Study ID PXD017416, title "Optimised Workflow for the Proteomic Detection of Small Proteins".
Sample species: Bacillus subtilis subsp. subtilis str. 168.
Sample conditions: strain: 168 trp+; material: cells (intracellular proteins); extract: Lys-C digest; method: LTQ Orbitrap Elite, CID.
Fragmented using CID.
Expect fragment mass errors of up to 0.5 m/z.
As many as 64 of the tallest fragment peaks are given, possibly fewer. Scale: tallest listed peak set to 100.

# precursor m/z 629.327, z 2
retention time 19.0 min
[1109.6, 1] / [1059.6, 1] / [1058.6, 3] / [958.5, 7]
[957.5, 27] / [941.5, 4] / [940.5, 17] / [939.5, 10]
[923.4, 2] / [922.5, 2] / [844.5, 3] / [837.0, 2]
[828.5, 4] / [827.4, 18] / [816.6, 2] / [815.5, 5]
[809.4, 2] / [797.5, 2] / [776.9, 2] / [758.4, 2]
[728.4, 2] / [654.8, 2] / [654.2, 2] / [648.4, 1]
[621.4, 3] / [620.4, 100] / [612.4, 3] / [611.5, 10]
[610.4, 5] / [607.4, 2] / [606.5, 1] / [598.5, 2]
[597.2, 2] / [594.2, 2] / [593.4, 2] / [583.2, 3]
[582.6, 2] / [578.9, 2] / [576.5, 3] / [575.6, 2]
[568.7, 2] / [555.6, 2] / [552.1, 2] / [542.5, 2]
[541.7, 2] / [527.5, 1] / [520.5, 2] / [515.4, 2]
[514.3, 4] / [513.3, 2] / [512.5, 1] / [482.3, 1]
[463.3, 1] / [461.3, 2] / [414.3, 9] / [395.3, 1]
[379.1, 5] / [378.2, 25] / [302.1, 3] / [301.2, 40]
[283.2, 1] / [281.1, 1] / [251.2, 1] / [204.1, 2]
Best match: QAGGESSNIIPGK [very high]
Mods: none | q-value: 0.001 | Neutral mass: 1256.639 Da | Peptide ends: one end was not made by the enzyme
Fragment annotation:
301.2,y3
414.3,y4
513.3,b6-NH3
620.4,parent-H2O++
797.5,y8-H2O
815.5,y8
816.6,y8 isotope
827.4,b9-NH3
828.5,b9-NH3 isotope
844.5,b9
939.5,b10-H2O
940.5,b10-NH3
941.5,b10-NH3 isotope
957.5,b10
958.5,b10 isotope
1058.6,y11
1059.6,y11 isotope